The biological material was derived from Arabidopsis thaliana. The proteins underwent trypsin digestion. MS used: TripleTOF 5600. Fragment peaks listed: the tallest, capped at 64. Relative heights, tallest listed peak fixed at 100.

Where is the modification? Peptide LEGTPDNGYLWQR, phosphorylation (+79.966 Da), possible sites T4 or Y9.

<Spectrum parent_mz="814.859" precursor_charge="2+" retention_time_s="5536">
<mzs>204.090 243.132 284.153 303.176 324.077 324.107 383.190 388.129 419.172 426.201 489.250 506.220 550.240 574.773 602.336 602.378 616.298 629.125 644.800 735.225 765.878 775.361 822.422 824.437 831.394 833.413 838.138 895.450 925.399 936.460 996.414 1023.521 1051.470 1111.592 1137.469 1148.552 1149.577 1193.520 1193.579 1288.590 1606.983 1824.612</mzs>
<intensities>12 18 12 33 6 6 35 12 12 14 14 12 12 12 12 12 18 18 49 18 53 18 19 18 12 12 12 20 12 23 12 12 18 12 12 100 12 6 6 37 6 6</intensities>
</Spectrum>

What is seen for y6 at 822.422, y7 at 936.460 and y9 at 1148.552 fits T4 and does not fit Y9. Assigned site T4: LEGT(ph)PDNGYLWQR.

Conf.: 99%
Peak identities:
1148.552,y9
644.800,y11-H3PO4^2
1288.590,y11-H3PO4
383.190,b4-H3PO4
303.176,y2
936.460,y7
822.422,y6
243.132,b2
616.298,y10-H3PO4^2
1051.470,y8
489.250,y3
574.773,y9^2
602.336,y4